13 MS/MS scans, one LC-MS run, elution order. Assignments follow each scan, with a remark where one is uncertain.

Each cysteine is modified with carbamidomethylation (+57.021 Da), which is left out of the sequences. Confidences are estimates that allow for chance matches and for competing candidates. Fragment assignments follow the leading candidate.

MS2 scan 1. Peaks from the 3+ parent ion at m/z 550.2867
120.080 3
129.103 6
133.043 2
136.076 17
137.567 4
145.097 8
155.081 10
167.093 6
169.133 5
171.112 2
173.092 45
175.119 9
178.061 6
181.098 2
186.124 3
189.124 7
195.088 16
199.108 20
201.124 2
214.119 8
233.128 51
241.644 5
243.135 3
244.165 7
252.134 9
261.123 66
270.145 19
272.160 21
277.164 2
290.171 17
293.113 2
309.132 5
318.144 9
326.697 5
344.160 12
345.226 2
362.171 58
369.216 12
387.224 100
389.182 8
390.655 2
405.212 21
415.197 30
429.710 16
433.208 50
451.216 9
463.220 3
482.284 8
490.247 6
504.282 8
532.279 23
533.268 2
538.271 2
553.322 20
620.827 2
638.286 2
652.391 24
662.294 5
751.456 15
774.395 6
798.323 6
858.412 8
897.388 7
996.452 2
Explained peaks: 175.12 (y1 +R); 345.23 (y3 +LG); 482.28 (y4 +H); 241.64 (y4++); 553.32 (y5 +A); 277.16 (y5++); 652.39 (y6 +V); 326.70 (y6++); 751.46 (y7 +V); 620.83 (y11++); 195.09 (b2 +GH); 309.13 (b3 +N); 638.29 (b6 +VET); 798.32 (b7 +C); 897.39 (b8 +V); 996.45 (b9 +V); 233.13 (y4-NH3++); 390.66 (b7-H2O++); 167.09 (a2); 133.04 (Imm-C(cam))
Leading candidate: GHNVETCVVVAHLGR selected as M+1, 0.99
Neutral mass: 1647.838 Da (M+1 peak)

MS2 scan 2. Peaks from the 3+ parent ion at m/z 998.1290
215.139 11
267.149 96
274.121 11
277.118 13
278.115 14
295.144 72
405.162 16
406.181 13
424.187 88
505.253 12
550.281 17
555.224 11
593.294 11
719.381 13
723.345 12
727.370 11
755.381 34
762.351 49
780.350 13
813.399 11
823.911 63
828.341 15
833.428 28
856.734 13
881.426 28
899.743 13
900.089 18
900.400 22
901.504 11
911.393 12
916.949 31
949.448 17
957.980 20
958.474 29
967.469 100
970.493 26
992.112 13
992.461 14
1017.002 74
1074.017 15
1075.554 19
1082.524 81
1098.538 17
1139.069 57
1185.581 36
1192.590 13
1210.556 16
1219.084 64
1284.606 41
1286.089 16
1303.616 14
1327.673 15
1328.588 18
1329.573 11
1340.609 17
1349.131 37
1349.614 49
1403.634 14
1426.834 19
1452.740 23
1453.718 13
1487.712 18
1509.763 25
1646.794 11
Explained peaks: 406.18 (y3 +CAR); 505.25 (y4 +V); 719.38 (y6 +TI); 833.43 (y7 +N); 970.49 (y8 +H); 1098.54 (y10 +GA); 1185.58 (y11 +S); 593.29 (y11++); 1452.74 (y14 +PAV); 1509.76 (y15 +G); 755.38 (y15++); 1646.79 (y16 +H); 823.91 (y16++); 881.43 (y17++ +D); 916.95 (y18++ +A); 967.47 (y19++ +T); 1017.00 (y20++ +V); 1082.52 (y21++ +M); 1139.07 (y22++ +L); 1219.08 (y23++ +C); 1284.61 (y24++ +M); 856.73 (y24+++); 1349.13 (y25++ +E); 295.14 (b2 +FF); 424.19 (b3 +E); 555.22 (b4 +M); 828.34 (b6 +CL); 958.47 (y19-H2O++); 1074.02 (y21-NH3++); 1210.56 (y23-NH3++); 1340.61 (y25-NH3++); 267.15 (a2); 992.11 (precursor-NH3+++); 215.14 (int. TI); 274.12 (int. CL); 277.12 (int. FE); 405.16 (int. MCL)
Leading candidate: FFEMCLMVTADHGPAVSGAHNTIVCAR selected as M+1, 0.99
Neutral mass: 2991.365 Da (M+1 peak)

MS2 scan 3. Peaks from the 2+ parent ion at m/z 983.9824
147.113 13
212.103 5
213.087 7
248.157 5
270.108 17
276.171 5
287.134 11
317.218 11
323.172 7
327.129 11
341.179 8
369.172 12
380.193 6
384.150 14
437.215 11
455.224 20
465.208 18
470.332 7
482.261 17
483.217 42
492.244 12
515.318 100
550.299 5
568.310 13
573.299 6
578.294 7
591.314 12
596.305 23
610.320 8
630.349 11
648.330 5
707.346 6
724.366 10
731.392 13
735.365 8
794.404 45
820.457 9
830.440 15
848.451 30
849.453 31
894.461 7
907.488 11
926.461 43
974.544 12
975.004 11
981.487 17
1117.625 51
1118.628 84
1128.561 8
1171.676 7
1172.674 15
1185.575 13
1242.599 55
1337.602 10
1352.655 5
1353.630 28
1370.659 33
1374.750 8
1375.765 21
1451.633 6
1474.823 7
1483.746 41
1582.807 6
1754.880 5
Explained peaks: 147.11 (y1 +K); 317.22 (y3 +GL); 515.32 (y5 +PT); 630.35 (y6 +D); 731.39 (y7 +T); 894.46 (y8 +Y); 981.49 (y9 +S); 1128.56 (y10 +F); 1185.58 (y11 +G); 1242.60 (y12 +G); 1370.66 (y13 +Q); 1483.75 (y14 +I); 1582.81 (y15 +V); 1754.88 (y17 +N(+0.98)G); 926.46 (y18++ +P); 212.10 (b3 +GGP); 327.13 (b4 +N(+0.98)); 384.15 (b5 +G); 483.22 (b6 +V); 596.31 (b7 +I); 724.37 (b8 +Q); 1451.63 (b15); 1352.66 (y13-H2O); 1353.63 (y13-NH3); 465.21 (b6-H2O); 578.29 (b7-H2O); 455.22 (a6); 568.31 (a7); 213.09 (int. PN(+0.98)); 270.11 (int. GPN(+0.98)); 482.26 (int. PN(+0.98)GVI); 610.32 (int. PN(+0.98)GVIQ)
Leading candidate: GGPN(+0.98)GVIQGGFSYTDPTGLK selected as M+1, 0.90
Neutral mass: 1965.950 Da (M+1 peak)

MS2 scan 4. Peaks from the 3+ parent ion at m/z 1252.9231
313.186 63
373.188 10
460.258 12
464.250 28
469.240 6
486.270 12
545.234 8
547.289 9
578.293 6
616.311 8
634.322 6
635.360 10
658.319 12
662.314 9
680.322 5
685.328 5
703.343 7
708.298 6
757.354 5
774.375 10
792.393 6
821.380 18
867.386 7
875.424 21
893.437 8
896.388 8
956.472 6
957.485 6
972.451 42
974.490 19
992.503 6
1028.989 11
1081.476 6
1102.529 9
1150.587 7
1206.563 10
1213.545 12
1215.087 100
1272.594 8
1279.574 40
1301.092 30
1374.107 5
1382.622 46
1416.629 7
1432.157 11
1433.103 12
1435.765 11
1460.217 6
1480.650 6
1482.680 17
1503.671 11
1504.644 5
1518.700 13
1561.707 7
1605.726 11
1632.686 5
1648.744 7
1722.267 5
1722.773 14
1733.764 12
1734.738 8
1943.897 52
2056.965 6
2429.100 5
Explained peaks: 464.25 (y4); 578.29 (y5 +N); 896.39 (y8 +GCT); 1081.48 (y10 +GQ); 1279.57 (y12 +PT); 1416.63 (y13 +H); 1503.67 (y14 +S); 1632.69 (y15 +E); 1733.76 (y16 +T); 867.39 (y16++); 1943.90 (y18 +PI); 972.45 (y18++); 2056.97 (y19 +L); 1028.99 (y19++); 1102.53 (y20++ +F); 1215.09 (y22++ +PQ); 1272.59 (y23++ +D); 1301.09 (y24++ +G); 1382.62 (y25++ +Y); 1432.16 (y26++ +V); 1482.68 (y27++ +T); 1561.71 (y29++ +SA); 1648.74 (y31++ +SS); 1722.27 (y32++ +F); 313.19 (b3 +NVV); 460.26 (b4 +F); 547.29 (b5 +S); 634.32 (b6 +S); 792.39 (b8 +SA); 893.44 (b9 +T); 992.50 (b10 +V); 662.31 (y6-NH3); 1206.56 (y22-NH3++); 1374.11 (y25-NH3++); 616.31 (b6-H2O); 703.34 (b7-H2O); 774.38 (b8-H2O); 875.42 (b9-H2O); 974.49 (b10-H2O); 373.19 (int. PQF); 486.27 (int. PQFL); 1722.77 (y32++ M+1)
Leading candidate: NVVFSSSATVYGDPQFLPITESHPTGQGCTNPYGK selected as M+1, 0.99
Neutral mass: 3755.747 Da (M+1 peak)

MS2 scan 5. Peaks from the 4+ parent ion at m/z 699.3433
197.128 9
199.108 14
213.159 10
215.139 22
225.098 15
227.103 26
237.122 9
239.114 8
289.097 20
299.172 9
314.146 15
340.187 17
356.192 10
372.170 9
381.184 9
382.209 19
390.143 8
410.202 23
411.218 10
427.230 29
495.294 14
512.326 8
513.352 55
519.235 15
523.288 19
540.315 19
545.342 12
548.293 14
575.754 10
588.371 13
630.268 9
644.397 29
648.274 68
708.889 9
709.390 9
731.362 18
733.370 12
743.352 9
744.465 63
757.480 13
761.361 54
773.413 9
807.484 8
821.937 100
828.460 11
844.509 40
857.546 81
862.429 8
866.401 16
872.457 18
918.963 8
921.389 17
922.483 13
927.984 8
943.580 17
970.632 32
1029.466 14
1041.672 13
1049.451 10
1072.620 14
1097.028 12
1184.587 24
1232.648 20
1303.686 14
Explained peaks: 513.35 (y4); 644.40 (y5 +M); 757.48 (y6 +L); 844.51 (y7 +S); 943.58 (y8 +V); 1072.62 (y9 +E); 1232.65 (y10 +C); 1303.69 (y11 +A); 708.89 (y12++ +L); 773.41 (y13++ +E); 821.94 (y14++ +P); 548.29 (y14+++); 872.46 (y15++ +T); 225.10 (b2 +HS); 372.17 (b3 +F); 519.24 (b4 +F); 648.27 (b5 +E); 761.36 (b6 +I); 381.18 (b6++); 921.39 (b7 +C); 1049.45 (b8 +Q); 575.75 (b9++ +T); 927.98 (y16-NH3++); 630.27 (b5-H2O); 743.35 (b6-H2O); 733.37 (a6); 199.11 (int. TP); 227.10 (int. PE); 289.10 (int. CQ); 340.19 (int. PEL); 390.14 (int. CQT); 709.39 (y12++ M+1)
Leading candidate: HSFFEICQTPELACEVSLMPIKR selected as M+2, 0.99
Neutral mass: 2793.344 Da (M+2 peak)

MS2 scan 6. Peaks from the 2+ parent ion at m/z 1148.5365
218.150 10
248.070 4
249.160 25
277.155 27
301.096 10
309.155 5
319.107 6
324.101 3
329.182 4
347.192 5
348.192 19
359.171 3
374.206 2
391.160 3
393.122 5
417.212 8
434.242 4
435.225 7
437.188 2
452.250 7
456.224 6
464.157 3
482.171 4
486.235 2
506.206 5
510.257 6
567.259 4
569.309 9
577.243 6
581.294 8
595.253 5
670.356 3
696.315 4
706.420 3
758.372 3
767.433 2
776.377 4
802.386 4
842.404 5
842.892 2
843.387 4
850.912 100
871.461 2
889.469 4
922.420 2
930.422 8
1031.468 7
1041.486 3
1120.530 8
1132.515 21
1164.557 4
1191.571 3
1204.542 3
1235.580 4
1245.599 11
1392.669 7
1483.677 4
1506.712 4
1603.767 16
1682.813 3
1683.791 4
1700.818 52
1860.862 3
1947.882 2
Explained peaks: 218.15 (y2 +AK); 347.19 (y3 +E); 510.26 (y4 +Y); 581.29 (y5 +A); 696.32 (y6 +D); 843.39 (y7 +F); 930.42 (y8 +S); 1031.47 (y9 +T); 1132.52 (y10 +T); 1245.60 (y11 +I); 1392.67 (y12 +F); 1506.71 (y13 +N); 1603.77 (y14 +P); 802.39 (y14++); 1700.82 (y15 +P); 850.91 (y15++); 1860.86 (y16 +C); 1947.88 (y17 +S); 277.16 (b2 +YI); 348.19 (b3 +A); 435.23 (b4 +S); 595.25 (b5 +C); 329.18 (y3-H2O); 1682.81 (y15-H2O); 1683.79 (y15-NH3); 842.40 (y15-NH3++); 922.42 (y16-NH3++); 417.21 (b4-H2O); 577.24 (b5-H2O); 249.16 (a2); 567.26 (a5); 248.07 (int. SC); 301.10 (int. ASC-H2O); 309.16 (int. PPN); 319.11 (int. ASC); 359.17 (int. PNF); 456.22 (int. PPNF); 569.31 (int. PPNFI); 670.36 (int. PPNFIT)
Leading candidate: YIASCPPNFITTSFDAYEAK selected as M+1, 0.99
Neutral mass: 2295.058 Da (M+1 peak)

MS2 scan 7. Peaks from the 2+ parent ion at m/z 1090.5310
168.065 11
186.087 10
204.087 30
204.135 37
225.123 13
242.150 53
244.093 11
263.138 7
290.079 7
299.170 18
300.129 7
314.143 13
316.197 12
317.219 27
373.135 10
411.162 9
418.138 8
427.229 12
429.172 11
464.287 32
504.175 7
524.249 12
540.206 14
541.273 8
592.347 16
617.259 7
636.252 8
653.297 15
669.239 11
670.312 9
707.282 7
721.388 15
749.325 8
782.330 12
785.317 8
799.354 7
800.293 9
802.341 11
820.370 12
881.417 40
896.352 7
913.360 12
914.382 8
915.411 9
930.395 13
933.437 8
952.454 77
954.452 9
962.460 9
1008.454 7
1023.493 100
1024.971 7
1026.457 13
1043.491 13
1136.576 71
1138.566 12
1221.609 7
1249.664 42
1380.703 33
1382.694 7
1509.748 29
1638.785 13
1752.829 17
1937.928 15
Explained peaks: 204.14 (y2 +GK); 317.22 (y3 +L); 464.29 (y4 +F); 592.35 (y5 +Q); 721.39 (y6 +E); 881.42 (y7 +C); 952.45 (y8 +A); 1023.49 (y9 +A); 1136.58 (y10 +L); 1249.66 (y11 +L); 1380.70 (y12 +M); 1509.75 (y13 +E); 1638.79 (y14 +E); 1752.83 (y15 +N); 242.15 (b2 +IQ); 299.17 (b3 +G); 427.23 (b4 +Q); 541.27 (b5 +N); 670.31 (b6 +E); 799.35 (b7 +E); 930.40 (b8 +M); 1043.49 (b9 +L); 1024.97 (y18-NH3++); 225.12 (b2-NH3); 524.25 (b5-NH3); 782.33 (b7-NH3); 1026.46 (b9-NH3); 1138.57 (b10-H2O); 186.09 (int. QG); 244.09 (int. NE); 290.08 (int. CE); 300.13 (int. GQN); 314.14 (int. QGQ); 373.14 (int. NEE); 418.14 (int. CEQ); 429.17 (int. GQNE); 504.18 (int. NEEM)
Leading candidate: IQGQNEEMLLAACEQFLGK selected as M+1, 0.99
Neutral mass: 2179.047 Da (M+1 peak)

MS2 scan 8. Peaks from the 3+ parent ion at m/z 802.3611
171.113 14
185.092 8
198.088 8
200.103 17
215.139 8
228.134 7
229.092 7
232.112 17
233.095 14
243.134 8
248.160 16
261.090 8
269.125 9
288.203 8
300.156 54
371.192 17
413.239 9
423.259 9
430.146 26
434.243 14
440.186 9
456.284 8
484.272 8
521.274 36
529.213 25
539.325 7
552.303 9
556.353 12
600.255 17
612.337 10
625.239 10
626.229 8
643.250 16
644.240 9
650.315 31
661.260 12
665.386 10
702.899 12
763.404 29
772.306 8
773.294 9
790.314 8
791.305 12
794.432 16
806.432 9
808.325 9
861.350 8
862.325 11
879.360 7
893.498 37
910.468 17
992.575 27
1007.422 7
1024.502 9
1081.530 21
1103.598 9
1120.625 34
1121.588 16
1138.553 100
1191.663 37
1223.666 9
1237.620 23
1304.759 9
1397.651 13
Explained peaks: 248.16 (y2 +TK); 434.24 (y3 +W); 521.27 (y4 +S); 650.32 (y5 +E); 763.40 (y6 +L); 910.47 (y7 +F); 1024.50 (y8 +N); 1081.53 (y9 +G); 1138.55 (y10 +G); 1237.62 (y11 +V); 1397.65 (y12 +C); 261.09 (b2 +EM); 661.26 (b6); 808.33 (b7 +F); 879.36 (b8 +A); 1007.42 (b9 +Q); 643.25 (b6-H2O); 644.24 (b6-NH3); 790.31 (b7-H2O); 791.31 (b7-NH3); 861.35 (b8-H2O); 233.10 (a2); 200.10 (int. AQ); 215.14 (int. LE-CO); 229.09 (int. NN); 243.13 (int. LE)
Leading candidate: EMANNTFAQCVGGNFLESWTK selected as M+1, 0.99
Neutral mass: 2404.061 Da (M+1 peak)

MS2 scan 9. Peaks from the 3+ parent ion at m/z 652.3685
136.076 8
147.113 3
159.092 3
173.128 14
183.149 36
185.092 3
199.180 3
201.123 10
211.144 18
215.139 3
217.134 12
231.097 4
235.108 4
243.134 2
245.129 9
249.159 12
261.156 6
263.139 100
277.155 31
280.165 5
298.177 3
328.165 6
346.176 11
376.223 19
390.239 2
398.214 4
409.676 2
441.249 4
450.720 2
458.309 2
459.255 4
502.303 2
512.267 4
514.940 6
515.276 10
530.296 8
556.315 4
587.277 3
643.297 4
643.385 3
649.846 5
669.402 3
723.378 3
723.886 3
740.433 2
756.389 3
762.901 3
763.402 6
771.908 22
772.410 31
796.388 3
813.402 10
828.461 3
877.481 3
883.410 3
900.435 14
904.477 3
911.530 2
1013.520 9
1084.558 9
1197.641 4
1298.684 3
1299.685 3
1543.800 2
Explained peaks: 147.11 (y1 +K); 261.16 (y2 +N); 398.21 (y3 +H); 643.30 (y5 +MN); 756.39 (y6 +L); 813.40 (y7 +G); 900.44 (y8 +S); 450.72 (y8++); 1013.52 (y9 +L); 1084.56 (y10 +A); 1197.64 (y11 +L); 1298.68 (y12 +T); 649.85 (y12++); 723.38 (y13++ +F); 771.91 (y14++ +P); 201.12 (b2 +LS); 298.18 (b3 +P); 883.41 (y8-NH3); 762.90 (y14-H2O++); 763.40 (y14-NH3++); 280.17 (b3-H2O); 173.13 (a2); 328.17 (int. PFT-H2O); 346.18 (int. PFT); 530.30 (int. PFTLA); 556.32 (int. PLPFT); 643.39 (int. PFTLAL); 669.40 (int. PLPFTL); 723.89 (y13++ M+1); 772.41 (y14++ M+1); 1299.69 (y12 M+1)
Leading candidate: LSPLPFTLALSGLMNHNK selected as M+2, 0.90
Neutral mass: 1954.084 Da (M+2 peak)

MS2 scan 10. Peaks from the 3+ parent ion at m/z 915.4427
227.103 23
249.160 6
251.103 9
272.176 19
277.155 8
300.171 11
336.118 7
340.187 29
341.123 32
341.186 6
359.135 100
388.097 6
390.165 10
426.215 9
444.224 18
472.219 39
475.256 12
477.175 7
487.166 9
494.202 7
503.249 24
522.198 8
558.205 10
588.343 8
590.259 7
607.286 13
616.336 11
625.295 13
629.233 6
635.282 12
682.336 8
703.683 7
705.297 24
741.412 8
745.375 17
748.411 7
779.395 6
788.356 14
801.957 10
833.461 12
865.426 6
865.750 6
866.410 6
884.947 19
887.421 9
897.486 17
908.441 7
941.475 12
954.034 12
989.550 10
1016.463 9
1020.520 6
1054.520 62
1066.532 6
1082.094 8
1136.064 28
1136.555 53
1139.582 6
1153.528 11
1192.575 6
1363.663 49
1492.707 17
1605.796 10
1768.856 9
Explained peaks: 625.30 (y6); 788.36 (y7 +Y); 887.42 (y8 +V); 1016.46 (y9 +E); 1153.53 (y10 +H); 1363.66 (y12 +PL); 682.34 (y12++); 1492.71 (y13 +E); 1605.80 (y14 +L); 1768.86 (y15 +Y); 941.48 (y16++ +I); 1054.52 (y18++ +PE); 1136.06 (y19++ +Y); 359.14 (b3 +GDW); 472.22 (b4 +I); 635.28 (b5 +Y); 607.29 (y6-H2O); 341.12 (b3-H2O); 444.22 (a4); 227.10 (int. PE); 249.16 (int. IY-CO); 272.18 (int. WI-CO); 277.16 (int. IY); 300.17 (int. WI); 340.19 (int. PEI); 390.17 (int. YPE); 503.25 (int. IYPE); 616.34 (int. PEIYL); 745.38 (int. PEIYLE)
Leading candidate: GDWIYPEIYLEPLHEVYGSGNYK selected as M+2, 0.99
Neutral mass: 2743.306 Da (M+2 peak)

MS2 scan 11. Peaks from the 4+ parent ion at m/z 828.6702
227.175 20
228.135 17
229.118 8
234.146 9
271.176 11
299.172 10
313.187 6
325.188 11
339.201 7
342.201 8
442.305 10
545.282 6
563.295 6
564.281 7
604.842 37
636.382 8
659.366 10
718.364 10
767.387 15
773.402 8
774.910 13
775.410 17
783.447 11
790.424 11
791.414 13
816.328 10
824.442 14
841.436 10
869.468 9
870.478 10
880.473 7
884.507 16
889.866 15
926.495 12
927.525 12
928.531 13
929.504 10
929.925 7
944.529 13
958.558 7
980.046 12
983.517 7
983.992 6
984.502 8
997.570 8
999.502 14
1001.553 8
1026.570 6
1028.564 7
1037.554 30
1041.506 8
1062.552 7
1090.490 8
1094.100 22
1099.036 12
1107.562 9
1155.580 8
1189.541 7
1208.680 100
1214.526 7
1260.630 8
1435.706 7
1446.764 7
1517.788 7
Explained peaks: 234.15 (y2 +SK); 841.44 (y7); 1435.71 (y13); 718.36 (y13++); 774.91 (y14++ +L); 824.44 (y15++ +V); 926.50 (y17++ +GF); 983.99 (y18++ +D); 1041.51 (y19++ +D); 1099.04 (y20++ +D); 1155.58 (y21++ +L); 1260.63 (y23++ +PL); 228.14 (b2 +LN); 325.19 (b3 +P); 791.41 (b7); 1001.55 (b9 +PL); 773.40 (b7-H2O); 983.52 (b9-H2O); 984.50 (b9-NH3); 342.20 (int. LLD); 564.28 (int. PQ(+0.98)HTV); 775.41 (y14++ M+1)
Leading candidate: LNPQ(+0.98)HTVPLLDDDGFVLADSHAIMTYLVSK selected as M+1, 0.50 or LN(+0.98)PQHTVPLLDDDGFVLADSHAIMTYLVSK selected as M+1, 0.40
Neutral mass: 3310.652 Da (M+1 peak)

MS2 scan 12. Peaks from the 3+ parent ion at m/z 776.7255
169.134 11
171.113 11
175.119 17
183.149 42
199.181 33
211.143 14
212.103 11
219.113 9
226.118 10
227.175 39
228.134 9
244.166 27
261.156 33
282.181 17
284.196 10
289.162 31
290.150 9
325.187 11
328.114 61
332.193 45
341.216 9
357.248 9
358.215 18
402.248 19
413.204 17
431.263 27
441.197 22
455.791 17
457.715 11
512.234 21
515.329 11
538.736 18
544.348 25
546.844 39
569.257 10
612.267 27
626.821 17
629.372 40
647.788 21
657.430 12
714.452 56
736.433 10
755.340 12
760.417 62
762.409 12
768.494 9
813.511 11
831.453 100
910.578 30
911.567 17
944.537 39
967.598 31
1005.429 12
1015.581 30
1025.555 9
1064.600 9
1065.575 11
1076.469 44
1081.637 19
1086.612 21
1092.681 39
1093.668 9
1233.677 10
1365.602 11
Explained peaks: 261.16 (y3 +GGK); 332.19 (y4 +A); 431.26 (y5 +V); 544.35 (y6 +L); 657.43 (y7 +L); 714.45 (y8 +G); 813.51 (y9 +V); 910.58 (y10 +P); 455.79 (y10++); 967.60 (y11 +G); 1081.64 (y12 +N); 328.11 (b3 +DDP); 441.20 (b4 +I); 512.23 (b5 +A); 569.26 (b6 +G); 755.34 (b7 +W); 1064.60 (y12-NH3); 413.20 (a4); 228.13 (int. VAG); 282.18 (int. PIA); 284.20 (int. GLL); 341.22 (int. LVAG)
Leading candidate: DDPIAGWNDNFNGPVGLLVAGGK selected as M+2, 0.95
Neutral mass: 2327.155 Da (M+2 peak)

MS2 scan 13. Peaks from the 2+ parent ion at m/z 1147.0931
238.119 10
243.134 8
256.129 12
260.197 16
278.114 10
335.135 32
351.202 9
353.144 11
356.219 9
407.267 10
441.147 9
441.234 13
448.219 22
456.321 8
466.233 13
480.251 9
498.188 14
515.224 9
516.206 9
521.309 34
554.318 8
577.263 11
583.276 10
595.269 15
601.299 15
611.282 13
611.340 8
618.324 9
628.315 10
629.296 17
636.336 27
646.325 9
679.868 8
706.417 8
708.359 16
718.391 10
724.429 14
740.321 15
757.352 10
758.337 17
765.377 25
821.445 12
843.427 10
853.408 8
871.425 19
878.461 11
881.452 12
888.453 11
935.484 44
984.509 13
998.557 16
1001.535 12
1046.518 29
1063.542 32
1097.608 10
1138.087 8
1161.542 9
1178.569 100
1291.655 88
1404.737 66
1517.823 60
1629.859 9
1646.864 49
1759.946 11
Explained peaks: 260.20 (y2 +LK); 407.27 (y3 +F); 521.31 (y4 +N); 636.34 (y5 +D); 765.38 (y6 +E); 878.46 (y7 +L); 935.48 (y8 +G); 1063.54 (y9 +Q); 1178.57 (y10 +D); 1291.66 (y11 +I); 1404.74 (y12 +L); 1517.82 (y13 +L); 1646.86 (y14 +E); 1759.95 (y15 +L); 278.11 (b2 +YN); 335.14 (b3 +G); 646.33 (b6 +PTL); 888.45 (b8 +EL); 1001.54 (b9 +L); 618.32 (y5-H2O); 1046.52 (y9-NH3); 1161.54 (y10-NH3); 515.22 (b5-H2O); 516.21 (b5-NH3); 628.32 (b6-H2O); 629.30 (b6-NH3); 757.35 (b7-H2O); 758.34 (b7-NH3); 871.43 (b8-NH3); 984.51 (b9-NH3); 1138.09 (precursor-NH3++); 238.12 (int. GPT-H2O); 243.13 (int. LE); 256.13 (int. GPT); 356.22 (int. LEL); 441.23 (int. PTLE); 554.32 (int. PTLEL)
Leading candidate: YNGPTLELLIDQGLEDNFLK selected as M+1, 0.99
Neutral mass: 2292.172 Da (M+1 peak)

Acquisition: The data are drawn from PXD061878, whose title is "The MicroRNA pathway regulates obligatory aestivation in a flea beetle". Source organism: Psylliodes chrysocephalus. Conditions of this sample: material: whole body, adult females (pool of 4). Digestion: trypsin. Instrument = Q Exactive; fragmentation = HCD.